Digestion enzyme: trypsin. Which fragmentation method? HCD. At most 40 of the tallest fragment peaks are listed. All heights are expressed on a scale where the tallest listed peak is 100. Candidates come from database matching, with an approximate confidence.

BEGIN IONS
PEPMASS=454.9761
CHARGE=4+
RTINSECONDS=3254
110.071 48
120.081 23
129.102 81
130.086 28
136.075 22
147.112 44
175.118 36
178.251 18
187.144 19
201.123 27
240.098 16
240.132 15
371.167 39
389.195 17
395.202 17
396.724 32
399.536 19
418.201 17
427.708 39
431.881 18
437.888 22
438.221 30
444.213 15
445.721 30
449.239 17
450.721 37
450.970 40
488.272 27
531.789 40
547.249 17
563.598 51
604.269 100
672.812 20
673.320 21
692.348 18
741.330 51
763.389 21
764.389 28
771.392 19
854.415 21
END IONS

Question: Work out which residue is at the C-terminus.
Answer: Arginine, R.

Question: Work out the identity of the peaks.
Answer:
604.269	y5
563.598	y14+++
741.330	y6
110.071	immonium H
450.970	precursor-NH3++++ M+1
427.708	y7++
371.167	y6++
450.721	precursor-NH3++++
175.118	y1
120.081	immonium F
673.320	y11++ M+1
854.415	y7
672.812	y11++
418.201	y3
547.249	y4

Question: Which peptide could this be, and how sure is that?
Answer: KSEKDEFVLHGENER, 0.99

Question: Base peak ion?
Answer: The peak at m/z 604.269 comes from y5, that is, the last 5 residues (GENER), charge 1+.